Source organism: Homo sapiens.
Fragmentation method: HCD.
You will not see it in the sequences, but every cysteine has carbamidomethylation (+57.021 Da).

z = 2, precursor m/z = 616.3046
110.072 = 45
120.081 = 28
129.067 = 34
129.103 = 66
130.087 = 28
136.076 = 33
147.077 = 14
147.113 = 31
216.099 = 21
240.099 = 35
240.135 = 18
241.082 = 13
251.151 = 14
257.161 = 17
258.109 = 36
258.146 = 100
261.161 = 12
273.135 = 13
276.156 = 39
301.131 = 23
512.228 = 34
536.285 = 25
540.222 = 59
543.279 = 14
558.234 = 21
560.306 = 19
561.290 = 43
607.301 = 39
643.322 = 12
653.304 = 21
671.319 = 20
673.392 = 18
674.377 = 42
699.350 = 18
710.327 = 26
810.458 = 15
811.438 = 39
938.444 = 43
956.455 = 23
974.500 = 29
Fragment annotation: 147.113 is y1+, 276.156 is y2+, 561.290 is y5+, 674.377 is y6+, 811.438 is y7+, 974.500 is y8+, 258.109 is b2+, 558.234 is b4+, 671.319 is b5+, 956.455 is b8+, 129.103 is y1-H2O+, 130.087 is y1-NH3+, 258.146 is y2-H2O+, 543.279 is y5-H2O+, 240.099 is b2-H2O+, 241.082 is b2-NH3+, 540.222 is b4-H2O+, 653.304 is b5-H2O+, 710.327 is b6-H2O+, 938.444 is b8-H2O+, 643.322 is a5+, 607.301 is precursor-H2O++, 251.151 is internal-HL, 273.135 is internal-YH-CO, 301.131 is internal-YH, 110.072 is immonium H, 136.076 is immonium Y
Matches:
  EQYHLGLDQ(+0.98)K: 0.99
Chemical formula: C54H82N14O19
Error: +5.3 ppm
Bond coverage: 6 of 9
Species: Homo sapiens
Neutral mass: 1230.595 Da
Residues whose order the peaks leave open: E1-Q2, G6-D8